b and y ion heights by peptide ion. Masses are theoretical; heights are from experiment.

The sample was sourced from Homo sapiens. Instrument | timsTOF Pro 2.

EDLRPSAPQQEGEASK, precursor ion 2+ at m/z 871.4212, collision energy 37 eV
1251.596 : 42 = b11 | 1122.554 : 93 = b10 | 769.384 : 73 = b7 | 514.262 : 64 = b4 | 491.246 : 100 = y5
305.182 : 73 = y3

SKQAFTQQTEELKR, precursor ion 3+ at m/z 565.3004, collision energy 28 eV
1279.664 : 32 = y10 | 1132.596 : 27 = y9 | 1031.548 : 27 = y8 | 1020.511 : 42 = b9 | 919.463 : 35 = b8
903.489 : 53 = y7 | 803.931 : 40 = y13 2+ | 791.405 : 51 = b7 | 775.431 : 38 = y6 | 760.391 : 24 = b13 2+
739.884 : 100 = y12 2+ | 675.854 : 93 = y11 2+ | 674.383 : 58 = y5 | 663.346 : 22 = b6 | 640.336 : 50 = y10 2+
566.801 : 50 = y9 2+ | 562.298 : 33 = b5 | 545.341 : 32 = y4 | 516.278 : 53 = y8 2+ | 510.759 : 65 = b9 2+
460.235 : 58 = b8 2+ | 452.248 : 61 = y7 2+ | 416.298 : 16 = y3 | 415.230 : 53 = b4 | 388.219 : 73 = y6 2+
344.193 : 42 = b3 | 337.695 : 71 = y5 2+ | 303.214 : 41 = y2

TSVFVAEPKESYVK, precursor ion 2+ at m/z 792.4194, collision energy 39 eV
1149.615 : 10 = y10 | 1050.547 : 100 = y9 | 979.509 : 71 = y8 | 850.467 : 20 = y7 | 534.292 : 38 = b5

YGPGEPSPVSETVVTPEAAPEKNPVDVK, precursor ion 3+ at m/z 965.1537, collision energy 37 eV
1494.780 : 9 = y14 | 1393.732 : 10 = y13 | 1324.640 : 25 = b26 2+ | 1288.658 : 56 = y25 2+ | 1195.626 : 39 = y23 2+
1100.490 : 19 = b11 | 1096.600 : 33 = y10 | 1025.563 : 42 = y9 | 962.007 : 19 = y18 2+ | 884.415 : 34 = b9
799.467 : 59 = y7 | 797.428 : 92 = y15 2+ | 747.894 : 20 = y14 2+ | 697.370 : 44 = y13 2+ | 688.294 : 52 = b7
504.209 : 100 = b5 | 375.166 : 71 = b4

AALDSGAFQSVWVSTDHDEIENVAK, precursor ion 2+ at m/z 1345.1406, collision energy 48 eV
1332.658 : 50 = b13 | 1270.591 : 14 = y11 | 1233.590 : 14 = b12 | 861.410 : 56 = b9 | 673.388 : 70 = y6
586.283 : 51 = b7 | 431.261 : 100 = y4

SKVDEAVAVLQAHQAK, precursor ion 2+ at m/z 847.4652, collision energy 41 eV
1478.796 : 40 = y14 | 1348.722 : 30 = b13 | 1264.701 : 19 = y12 | 1211.663 : 26 = b12 | 1140.626 : 46 = b11
1135.658 : 17 = y11 | 1064.621 : 75 = y10 | 1012.567 : 36 = b10 | 965.553 : 61 = y9 | 899.483 : 100 = b9
894.516 : 24 = y8 | 800.415 : 38 = b8 | 795.447 : 44 = y7 | 729.378 : 41 = b7 | 682.363 : 20 = y6
630.309 : 60 = b6 | 559.272 : 50 = b5 | 554.305 : 34 = y5 | 483.267 : 40 = y4 | 430.230 : 57 = b4
346.208 : 44 = y3 | 315.203 : 37 = b3

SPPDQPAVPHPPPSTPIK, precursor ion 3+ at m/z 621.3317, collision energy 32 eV
1337.758 : 41 = y13 | 1240.705 : 51 = y12 | 1070.599 : 90 = y10 | 1026.500 : 48 = b10 | 839.452 : 96 = y16 2+
836.488 : 45 = y8 | 792.389 : 29 = b8 | 753.373 : 48 = b15 2+ | 739.435 : 50 = y7 | 733.412 : 57 = y14 2+
669.382 : 100 = y13 2+ | 642.382 : 42 = y6 | 622.283 : 64 = b6 | 487.277 : 90 = y9 2+ | 418.747 : 83 = y8 2+
357.250 : 39 = y3

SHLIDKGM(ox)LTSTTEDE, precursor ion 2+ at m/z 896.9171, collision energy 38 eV
1455.652 : 20 = y13 | 1112.577 : 9 = b10 | 1099.446 : 63 = y10 | 1011.529 : 26 = b9 | 898.445 : 100 = b8
895.389 : 25 = y8 | 782.305 : 20 = y7 | 694.388 : 72 = b6 | 681.257 : 65 = y6 | 594.225 : 66 = y5
566.293 : 52 = b5 | 493.178 : 19 = y4 | 451.266 : 38 = b4

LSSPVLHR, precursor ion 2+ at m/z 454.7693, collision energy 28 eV
795.447 : 44 = y7 | 708.415 : 33 = y6 | 621.383 : 100 = y5 | 524.330 : 20 = y4 | 484.277 : 4 = b5
425.262 : 36 = y3 | 312.178 : 25 = y2 | 288.155 : 5 = b3

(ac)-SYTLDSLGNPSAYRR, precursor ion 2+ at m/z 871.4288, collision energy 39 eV
1235.613 : 60 = y11 | 1120.586 : 40 = y10 | 920.470 : 59 = y8 | 879.409 : 59 = b8 | 749.405 : 27 = y6
709.304 : 100 = b6 | 622.272 : 13 = b5 | 507.245 : 51 = b4 | 494.283 : 71 = y3

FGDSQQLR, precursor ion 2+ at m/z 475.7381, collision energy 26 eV
803.401 : 100 = y7 | 776.357 : 5 = b7 | 746.379 : 38 = y6 | 663.273 : 6 = b6 | 631.352 : 32 = y5
544.320 : 14 = y4 | 535.215 : 8 = b5 | 416.262 : 25 = y3 | 407.156 : 11 = b4 | 320.124 : 8 = b3
288.203 : 14 = y2

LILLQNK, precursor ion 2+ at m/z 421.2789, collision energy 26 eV
728.466 : 23 = y6 | 615.382 : 100 = y5 | 502.298 : 31 = y4 | 389.214 : 10 = y3 | 340.259 : 10 = b3
261.156 : 14 = y2 | 227.175 : 17 = b2